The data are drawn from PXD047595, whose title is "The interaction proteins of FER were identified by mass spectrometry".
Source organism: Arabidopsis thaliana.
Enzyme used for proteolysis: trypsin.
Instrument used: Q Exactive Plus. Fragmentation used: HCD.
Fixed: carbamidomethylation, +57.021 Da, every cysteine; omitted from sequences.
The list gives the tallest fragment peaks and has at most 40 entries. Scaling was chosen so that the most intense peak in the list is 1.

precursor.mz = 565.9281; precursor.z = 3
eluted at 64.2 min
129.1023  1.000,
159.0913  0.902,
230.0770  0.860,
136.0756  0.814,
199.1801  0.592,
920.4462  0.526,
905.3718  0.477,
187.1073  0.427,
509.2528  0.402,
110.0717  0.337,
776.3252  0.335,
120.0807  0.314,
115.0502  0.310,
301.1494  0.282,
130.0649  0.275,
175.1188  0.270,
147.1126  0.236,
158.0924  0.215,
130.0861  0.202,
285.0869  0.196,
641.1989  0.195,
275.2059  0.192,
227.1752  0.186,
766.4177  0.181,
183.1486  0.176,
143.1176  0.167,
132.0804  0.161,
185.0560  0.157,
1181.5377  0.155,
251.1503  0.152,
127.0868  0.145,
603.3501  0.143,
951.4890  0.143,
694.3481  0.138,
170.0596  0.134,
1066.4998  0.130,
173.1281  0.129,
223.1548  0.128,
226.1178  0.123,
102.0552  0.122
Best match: GGDVWDDGGAYDNVKK 90%
PTMs: none
Chemical formula: C73H106N20O27
Cleavages seen: 9 of 15
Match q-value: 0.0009
Fragment ions: 115.05 -> b2+, 129.10 -> y1-H2O+, 130.09 -> y1-NH3+, 136.08 -> imm Y, 147.11 -> y1+, 159.09 -> imm W, 230.08 -> b3+, 275.21 -> y2+, 603.35 -> y5+, 766.42 -> y6+, 951.49 -> y9+, 1066.50 -> y10+, 1181.54 -> y11+